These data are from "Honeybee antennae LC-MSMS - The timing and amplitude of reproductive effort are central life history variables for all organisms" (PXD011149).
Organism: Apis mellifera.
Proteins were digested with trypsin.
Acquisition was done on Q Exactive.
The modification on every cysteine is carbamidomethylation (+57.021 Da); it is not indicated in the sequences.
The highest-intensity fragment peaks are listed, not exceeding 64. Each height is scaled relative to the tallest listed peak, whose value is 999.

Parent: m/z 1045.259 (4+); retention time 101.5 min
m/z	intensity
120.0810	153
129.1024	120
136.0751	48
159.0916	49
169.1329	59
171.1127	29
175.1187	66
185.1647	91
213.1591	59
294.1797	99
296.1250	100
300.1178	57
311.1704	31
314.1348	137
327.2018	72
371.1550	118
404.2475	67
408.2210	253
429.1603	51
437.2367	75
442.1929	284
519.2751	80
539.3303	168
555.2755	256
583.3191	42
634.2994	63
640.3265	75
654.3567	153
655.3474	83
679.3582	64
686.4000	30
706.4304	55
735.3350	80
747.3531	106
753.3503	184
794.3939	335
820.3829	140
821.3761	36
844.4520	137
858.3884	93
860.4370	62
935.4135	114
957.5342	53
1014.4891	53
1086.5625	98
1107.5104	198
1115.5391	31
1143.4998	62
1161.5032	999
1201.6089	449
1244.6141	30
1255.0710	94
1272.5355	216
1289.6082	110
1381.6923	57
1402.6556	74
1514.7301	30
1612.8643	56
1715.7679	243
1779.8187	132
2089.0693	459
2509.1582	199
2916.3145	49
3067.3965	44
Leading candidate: IVNSGSLLDDFTPPVNPPLEIEDPTDIQPEDWDDKEK (90%)
Formula: C185H281N43O67; Calculated monoisotopic mass: 4176.9903 Da; Intensity explained: 50%; Taxon: Apis mellifera; Neutral mass: 4177.007 Da; Order taken from the database: I1-V2, S4-N16, P17-D23, P24-D26, I27-Q28, P29-E30, K35-K37
Fragment ions: 404.2475 (y3), 519.2751 (y4), 634.2994 (y5), 820.3829 (y6), 935.4135 (y7), 1161.5032 (y9), 1402.6556 (y11), 1715.7679 (y14), 858.3884 (y14^2+), 2509.1582 (y21), 1255.0710 (y21^2+), 213.1591 (b2), 327.2018 (b3), 129.1024 (y1-H2O), 1143.4998 (y9-H2O), 1272.5355 (y10-NH3), 1244.6141 (b12-H2O), 185.1647 (a2), 294.1797 (internal PPV), 296.1250 (internal DPT-H2O), 311.1704 (internal PVN), 314.1348 (internal DPT), 408.2210 (internal PPVN), 429.1603 (internal DPTD), 437.2367 (internal PPLE), 555.2755 (internal PTDIQ), 120.0810 (Imm-F), 159.0916 (Imm-W)